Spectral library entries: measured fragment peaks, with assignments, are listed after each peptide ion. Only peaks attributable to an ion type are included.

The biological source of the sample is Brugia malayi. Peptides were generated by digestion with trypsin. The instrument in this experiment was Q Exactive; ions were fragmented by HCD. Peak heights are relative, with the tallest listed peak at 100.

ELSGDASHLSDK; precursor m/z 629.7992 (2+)
102.055	16	a1
110.071	61	imm. H
129.102	46	y1-H2O
130.086	28	y1-NH3
147.113	31	y1
215.139	100	a2
225.123	14	b2-H2O
240.134	5	int LSG-H2O
243.134	13	b2
244.092	10	int GDA
258.144	7	int LSG
260.087	20	int SGD
262.139	7	y2
296.135	7	int ASH
312.155	8	b3-H2O
338.182	6	int SHL
349.171	28	y3
462.255	15	y4
465.221	5	y9 2+
484.203	6	b5-H2O
508.736	16	y10 2+
565.276	9	y11 2+
599.312	10	y5
620.793	72	precursor-H2O 2+
686.346	13	y6
757.381	18	y7
872.406	11	y8
929.431	15	y9
1016.465	45	y10
Certainty: near certain, 99%